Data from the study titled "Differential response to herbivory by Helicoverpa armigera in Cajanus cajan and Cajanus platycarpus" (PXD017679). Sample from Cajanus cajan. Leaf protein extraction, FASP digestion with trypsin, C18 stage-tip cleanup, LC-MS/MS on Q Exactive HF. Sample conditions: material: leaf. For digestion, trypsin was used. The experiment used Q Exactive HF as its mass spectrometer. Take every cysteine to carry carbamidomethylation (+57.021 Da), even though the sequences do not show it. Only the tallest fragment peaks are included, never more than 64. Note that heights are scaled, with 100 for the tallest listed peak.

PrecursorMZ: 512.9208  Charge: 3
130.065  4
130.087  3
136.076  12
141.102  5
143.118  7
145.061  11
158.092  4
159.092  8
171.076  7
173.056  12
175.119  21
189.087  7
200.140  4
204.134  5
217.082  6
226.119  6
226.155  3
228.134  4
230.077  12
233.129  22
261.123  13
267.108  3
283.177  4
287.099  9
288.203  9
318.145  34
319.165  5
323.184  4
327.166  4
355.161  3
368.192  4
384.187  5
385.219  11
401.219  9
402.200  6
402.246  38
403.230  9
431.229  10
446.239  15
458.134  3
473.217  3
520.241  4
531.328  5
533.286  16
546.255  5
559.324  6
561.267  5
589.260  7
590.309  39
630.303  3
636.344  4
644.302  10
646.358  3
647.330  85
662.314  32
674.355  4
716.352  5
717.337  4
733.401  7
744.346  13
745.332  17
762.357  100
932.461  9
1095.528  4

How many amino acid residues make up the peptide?
14 amino acid residues.

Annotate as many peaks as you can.
Y immonium at 136.08; int(N[Deamidated]G-CO) at 145.06; y1-NH3 at 158.09; int(N[Deamidated]G) at 173.06; y1 at 175.12; a2 at 189.09; int(NL-CO) at 200.14; b2 at 217.08; int(KP) at 226.16; int(NL) at 228.13; int(N[Deamidated]GG) at 230.08; int(PY-CO) at 233.13; int(PY) at 261.12; y2 at 288.20; int(PYG) at 318.15; b3-H2O at 327.17; y3-NH3 at 385.22; y3 at 402.25; int(PYGI) at 431.23; int(KPYG) at 446.24; y4 at 533.29; int(PYGIN[Deamidated]) at 546.26; y5 at 590.31; y6-NH3 at 630.30; b6-H2O at 644.30; y6 at 647.33; b6 at 662.31; y7-NH3 at 745.33; y7 at 762.36; y9 at 932.46; y10 at 1095.53

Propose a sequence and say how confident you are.
TDKPYGIN[Deamidated]GGMNLR - 99%

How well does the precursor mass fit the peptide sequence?
We calculate m/z 512.9207, so the error is +0.2 ppm.

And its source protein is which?
Photosystem II 10 kDa polypeptide, chloroplastic (KK1_014449, A0A151SW65), residues 48 to 61.

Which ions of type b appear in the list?
b2 and b6.

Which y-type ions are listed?
y1, y2, y3, y4, y5, y6, y7, y9 and y10.